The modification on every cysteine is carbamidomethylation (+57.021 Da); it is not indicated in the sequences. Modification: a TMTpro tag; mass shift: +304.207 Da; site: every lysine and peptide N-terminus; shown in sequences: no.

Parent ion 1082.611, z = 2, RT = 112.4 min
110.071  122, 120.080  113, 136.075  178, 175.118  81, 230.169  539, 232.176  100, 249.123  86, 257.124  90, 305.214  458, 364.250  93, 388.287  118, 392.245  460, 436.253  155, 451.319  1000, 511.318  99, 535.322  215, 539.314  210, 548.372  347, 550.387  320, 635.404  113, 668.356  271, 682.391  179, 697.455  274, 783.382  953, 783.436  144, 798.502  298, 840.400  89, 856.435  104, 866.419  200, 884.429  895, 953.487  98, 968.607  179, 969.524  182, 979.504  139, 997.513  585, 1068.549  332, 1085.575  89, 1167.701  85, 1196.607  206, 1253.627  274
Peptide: SFEDTIAQGITFVK
Confidence: almost certain, 99%
Mods: only the fixed ones
Theoretical neutral mass: 2163.2073 Da
Bonds covered: 13 of 13
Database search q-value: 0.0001
From protein: Thioredoxin domain-containing protein 5 (Txndc5, Q91W90)
Taxon: Mus musculus
Order not shown by the fragments: none
Assignments: y1 (451.319) | b4 (783.382) | b5 (884.429) | b6 (997.513) | b1 (392.245) | cleaved tag (305.214) | b7 (1068.549) | y2 (550.387) | y4 (798.502) | b9 (1253.627) | y3 (697.455) | b3 (668.356) | b2 (539.314) | b8 (1196.607) | b5-H2O (866.419) | a6 (969.524) | y6 (968.607) | b6-H2O (979.504) | immonium F (120.080) | a5 (856.435) | a2 (511.318) | a1 (364.250) | int(AQG) (257.124) | int(TF) (249.123) | y8 (1167.701)

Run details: Sample origin: Mus musculus. Recorded for this sample: material: chondrocytes; extract: total protein (unenriched); fraction: 11. enzyme=trypsin. The peptides were measured on Orbitrap Fusion Lumos.